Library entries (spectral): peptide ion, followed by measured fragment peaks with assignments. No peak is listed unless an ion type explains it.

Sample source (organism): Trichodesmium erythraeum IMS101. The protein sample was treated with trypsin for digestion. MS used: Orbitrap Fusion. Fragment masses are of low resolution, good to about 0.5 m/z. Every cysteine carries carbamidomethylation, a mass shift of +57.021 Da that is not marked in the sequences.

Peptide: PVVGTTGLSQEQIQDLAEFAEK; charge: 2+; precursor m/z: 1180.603
169.1;0.68 [a2] 197.0;1.00 [b2] 258.1;0.24 [y2-H2O] 296.2;0.30 [b3] 347.1;0.36 [y3] 353.1;0.50 [b4]
436.2;0.40 [b5-H2O] 494.2;0.45 [y4] 623.3;0.52 [y5] 694.2;0.53 [y6] 707.3;0.34 [b8-H2O] 795.4;0.24 [b9-NH3]
922.4;0.47 [y8] 1050.4;0.53 [y9] 1051.5;0.28 [y9 M+1] 1291.6;0.27 [y11] 1635.7;0.30 [y14]
Confidence in the match: near certain